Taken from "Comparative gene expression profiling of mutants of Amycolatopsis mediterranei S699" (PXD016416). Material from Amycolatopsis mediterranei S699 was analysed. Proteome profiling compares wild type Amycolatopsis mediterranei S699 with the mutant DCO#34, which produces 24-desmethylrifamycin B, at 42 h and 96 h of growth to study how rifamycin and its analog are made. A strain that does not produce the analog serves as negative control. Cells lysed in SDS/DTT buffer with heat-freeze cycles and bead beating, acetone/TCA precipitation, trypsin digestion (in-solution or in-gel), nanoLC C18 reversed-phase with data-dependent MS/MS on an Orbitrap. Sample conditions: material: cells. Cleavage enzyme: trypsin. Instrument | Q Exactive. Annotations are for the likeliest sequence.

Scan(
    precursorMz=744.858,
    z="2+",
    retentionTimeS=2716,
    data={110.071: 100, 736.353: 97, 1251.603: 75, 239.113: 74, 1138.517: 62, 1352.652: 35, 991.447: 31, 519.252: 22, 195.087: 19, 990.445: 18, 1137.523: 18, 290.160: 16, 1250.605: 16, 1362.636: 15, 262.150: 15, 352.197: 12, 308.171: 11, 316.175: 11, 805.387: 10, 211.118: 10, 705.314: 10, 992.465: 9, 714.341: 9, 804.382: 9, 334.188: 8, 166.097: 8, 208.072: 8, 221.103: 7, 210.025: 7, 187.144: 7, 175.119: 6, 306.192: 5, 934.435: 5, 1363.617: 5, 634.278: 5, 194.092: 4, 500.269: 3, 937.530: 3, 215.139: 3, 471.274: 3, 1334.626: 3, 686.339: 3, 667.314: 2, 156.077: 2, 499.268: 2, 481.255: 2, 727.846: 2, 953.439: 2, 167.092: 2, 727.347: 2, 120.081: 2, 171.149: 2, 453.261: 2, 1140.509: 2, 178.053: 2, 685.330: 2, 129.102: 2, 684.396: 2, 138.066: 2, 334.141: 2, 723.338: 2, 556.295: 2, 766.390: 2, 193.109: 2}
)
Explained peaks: y1 +R 175.119, y2 +S 262.150, y4 +QE 519.252, y5 +D 634.278, y6 +A 705.314, y7 +V 804.382, y9 +GE 990.445, y10 +F 1137.523, y11 +I 1250.605, b2 +HT 239.113, b3 +I 352.197, b4 +F 499.268, b5 +G 556.295, b6 +E 685.330, y12-17 1334.626, b2-18 221.103, b3-18 334.188, b4-18 481.255, b6-18 667.314, b7-18 766.390, a2 211.118, a4 471.274, precursor-17^2+ 736.353, internal TI-28 187.144, internal TI 215.139, internal FGE 334.141, immonium H 110.071, immonium F 120.081
Candidate peptides:
  HTIFGEVADQESR | 99%
Modifications: none
Calculated monoisotopic mass: 1487.7005 Da
Protein: Peptidyl-prolyl cis-trans isomerase (RAM_00175, A0A9R0NQ25)
Residues: 127-139
Order not fixed by the main ion series: H1-T2, Q10-E11